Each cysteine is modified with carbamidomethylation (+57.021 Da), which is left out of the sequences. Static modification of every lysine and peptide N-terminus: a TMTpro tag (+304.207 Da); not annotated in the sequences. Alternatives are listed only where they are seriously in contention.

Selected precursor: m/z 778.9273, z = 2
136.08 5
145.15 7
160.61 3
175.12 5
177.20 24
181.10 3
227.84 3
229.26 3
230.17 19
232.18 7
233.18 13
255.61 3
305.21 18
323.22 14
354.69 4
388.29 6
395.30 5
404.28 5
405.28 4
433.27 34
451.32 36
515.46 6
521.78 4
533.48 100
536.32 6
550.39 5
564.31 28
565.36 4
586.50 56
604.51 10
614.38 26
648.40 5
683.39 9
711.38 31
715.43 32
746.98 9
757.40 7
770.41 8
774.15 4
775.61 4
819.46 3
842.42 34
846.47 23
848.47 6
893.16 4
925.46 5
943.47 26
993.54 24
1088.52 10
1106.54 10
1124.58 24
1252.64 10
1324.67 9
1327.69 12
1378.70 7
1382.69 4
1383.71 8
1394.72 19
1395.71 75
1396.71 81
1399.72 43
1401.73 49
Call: QMFMTYK (near certain, 99%)
PTMs: only the fixed ones
Molecular formula: C59[13C]14H115N11[15N]4O17S2
Calculated monoisotopic mass: 1555.8388 Da
Precursor error: +0.8 ppm
Explained intensity: 37%
Bonds covered: 6 of 6
Source protein: Dihydropyrimidinase-related protein 5 (Dpysl5, Q9EQF6)
Measured neutral mass: 1555.840 Da
Peptide ends: one end was not made by the enzyme
Peak assignments:
- 451.32: y1
- 614.38: y2
- 715.43: y3
- 846.47: y4
- 993.54: y5
- 1124.58: y6
- 433.27: b1
- 564.31: b2
- 711.38: b3
- 842.42: b4
- 943.47: b5
- 1106.54: b6
- 925.46: b5-H2O
- 1088.52: b6-H2O
- 405.28: a1
- 536.32: a2
- 683.39: a3
- 770.41: precursor-NH3++
- 136.08: immonium Y
- 305.21: tag ion

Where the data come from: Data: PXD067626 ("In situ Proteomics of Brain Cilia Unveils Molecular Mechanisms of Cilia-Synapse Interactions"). Sample from Mus musculus. Recorded for this sample: extract: streptavidin-enriched biotinylated proteins; fraction: fraction 11. The enzyme used for digestion was trypsin. Fragmentation mode: HCD.